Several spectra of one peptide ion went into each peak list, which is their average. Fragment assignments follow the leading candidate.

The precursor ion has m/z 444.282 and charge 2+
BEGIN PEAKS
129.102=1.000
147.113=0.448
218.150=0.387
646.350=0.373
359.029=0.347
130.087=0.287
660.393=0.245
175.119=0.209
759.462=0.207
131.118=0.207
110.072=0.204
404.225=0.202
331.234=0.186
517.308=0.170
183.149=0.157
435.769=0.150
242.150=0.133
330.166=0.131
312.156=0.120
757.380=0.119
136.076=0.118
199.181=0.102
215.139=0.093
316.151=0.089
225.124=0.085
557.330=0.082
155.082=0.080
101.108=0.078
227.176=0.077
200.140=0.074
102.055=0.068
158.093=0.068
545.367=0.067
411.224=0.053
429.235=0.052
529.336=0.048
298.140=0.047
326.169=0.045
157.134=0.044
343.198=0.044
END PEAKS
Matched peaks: 147.113 [y1], 218.150 [y2], 331.234 [y3], 545.367 [y5], 660.393 [y6], 759.462 [y7], 343.198 [b3], 557.330 [b5], 129.102 [y1-H2O], 130.087 [y1-NH3], 200.140 [y2-H2O], 326.169 [b3-NH3], 101.108 [a1], 529.336 [a5], 435.769 [p-NH3++], 298.140 [int. VDT-H2O], 312.156 [int. DTI-H2O], 316.151 [int. VDT], 330.166 [int. DTI], 429.235 [int. VDTI]
Best candidate: KVDTILAK
Chance of being right: 99%
Calculated monoisotopic mass: 886.5488 Da
Backbone bonds with an ion: 6 of 7
Source protein: Iron uptake system component EfeO (efeO, P0AB24)
Protein positions: 326-333
Organism: Escherichia coli
Stretches of unproven order: T4-I5

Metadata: In terms of species, the sample is from Escherichia coli. Frag. method: HCD.